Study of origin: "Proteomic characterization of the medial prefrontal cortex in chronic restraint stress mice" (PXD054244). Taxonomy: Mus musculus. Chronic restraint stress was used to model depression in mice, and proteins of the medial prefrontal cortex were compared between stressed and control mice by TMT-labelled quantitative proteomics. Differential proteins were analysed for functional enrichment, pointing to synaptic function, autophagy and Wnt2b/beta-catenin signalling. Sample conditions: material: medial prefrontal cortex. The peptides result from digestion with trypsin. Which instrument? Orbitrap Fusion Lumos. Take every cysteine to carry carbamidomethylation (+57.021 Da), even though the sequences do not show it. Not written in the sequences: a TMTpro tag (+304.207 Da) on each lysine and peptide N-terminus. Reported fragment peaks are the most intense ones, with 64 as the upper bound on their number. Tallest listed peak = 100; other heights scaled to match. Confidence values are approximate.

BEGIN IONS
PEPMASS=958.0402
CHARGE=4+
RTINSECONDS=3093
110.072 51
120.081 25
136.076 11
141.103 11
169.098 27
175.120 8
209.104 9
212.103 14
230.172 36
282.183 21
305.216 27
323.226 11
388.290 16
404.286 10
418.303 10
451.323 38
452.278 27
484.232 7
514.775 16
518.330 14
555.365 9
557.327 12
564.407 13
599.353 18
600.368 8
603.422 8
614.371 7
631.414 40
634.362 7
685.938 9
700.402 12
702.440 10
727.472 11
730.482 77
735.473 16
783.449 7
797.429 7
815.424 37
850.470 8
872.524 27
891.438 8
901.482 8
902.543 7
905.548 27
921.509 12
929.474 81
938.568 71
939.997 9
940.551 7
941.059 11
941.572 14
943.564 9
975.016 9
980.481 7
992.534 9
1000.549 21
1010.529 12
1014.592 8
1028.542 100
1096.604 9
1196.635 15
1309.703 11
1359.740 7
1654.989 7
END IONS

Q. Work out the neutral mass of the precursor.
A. From (m/z − 1.00728) × 4 we get 3828.132 Da.

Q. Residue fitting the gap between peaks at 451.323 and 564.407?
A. They sit 113.084 apart, and that matches leucine or isoleucine (L/I) (residue mass 113.084).

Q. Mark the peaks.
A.
451.323,y(1) +K
564.407,y(2) +L
727.472,y(3) +Y
938.568,y(5) +PN
685.938,y(6)^2+ +K
735.473,y(7)^2+ +V
905.548,y(10)^2+ +PQD
941.059,y(11)^2+ +A
452.278,b(1) +F
599.353,b(2) +F
700.402,b(3) +T
815.424,b(4) +D
929.474,b(5) +N
1028.542,b(6) +V
1196.635,b(8) +PA
1309.703,b(9) +L
975.016,b(15)^2+
1010.529,b(16)^2+ +A
797.429,b(4)-H2O
901.482,a(5)
1000.549,a(6)
141.103,int. PA-CO
169.098,int. PA
209.104,int. HA
212.103,int. PN
282.183,int. PAL
872.524,int. PQDVK
110.072,imm. H
120.081,imm. F
136.076,imm. Y
305.216,whole tag

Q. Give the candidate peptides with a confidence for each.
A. FFTDNVPALVQGFHAAPQDVKPNYLK
Chance of being right: 99%